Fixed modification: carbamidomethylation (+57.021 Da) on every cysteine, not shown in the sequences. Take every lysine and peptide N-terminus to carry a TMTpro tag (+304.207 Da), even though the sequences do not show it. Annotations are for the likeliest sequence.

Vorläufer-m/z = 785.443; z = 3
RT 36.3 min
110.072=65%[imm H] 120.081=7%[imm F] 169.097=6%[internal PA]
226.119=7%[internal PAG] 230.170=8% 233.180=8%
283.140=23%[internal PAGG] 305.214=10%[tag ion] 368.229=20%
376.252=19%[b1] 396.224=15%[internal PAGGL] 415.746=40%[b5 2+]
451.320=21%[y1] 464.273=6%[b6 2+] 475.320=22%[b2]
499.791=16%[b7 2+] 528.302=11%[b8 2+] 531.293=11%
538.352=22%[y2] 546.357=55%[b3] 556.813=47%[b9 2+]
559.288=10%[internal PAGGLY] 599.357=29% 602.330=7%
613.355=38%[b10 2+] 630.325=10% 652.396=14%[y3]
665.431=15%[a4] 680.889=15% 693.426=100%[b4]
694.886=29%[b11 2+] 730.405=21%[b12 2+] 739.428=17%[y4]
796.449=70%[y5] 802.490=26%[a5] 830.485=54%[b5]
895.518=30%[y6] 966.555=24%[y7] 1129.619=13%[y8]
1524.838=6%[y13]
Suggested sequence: AVAFHPAGGLYAVGSNSK
Confidence: 99%
Modifications: only the fixed ones | Formula: C95[13C]14H170N24[15N]4O29 | Theoretical neutral mass: 2353.3040 Da | Explained intensity: 89% | Backbone bonds with an ion: 17 of 17 | Protein: WD repeat-containing protein 47 (WDR47, O94967) | Location: 611-628 | Measured neutral mass: 2353.307 Da | Order not shown by the fragments: none

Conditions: The sample material stems from Homo sapiens. Conditions of this sample: material: cells; health: childhood B cell precursor acute lymphoblastic leukemia; extract: soluble protein after heat treatment; fraction: 56. Enzyme: trypsin. Mass spectrometer Q Exactive HF, fragmentation HCD.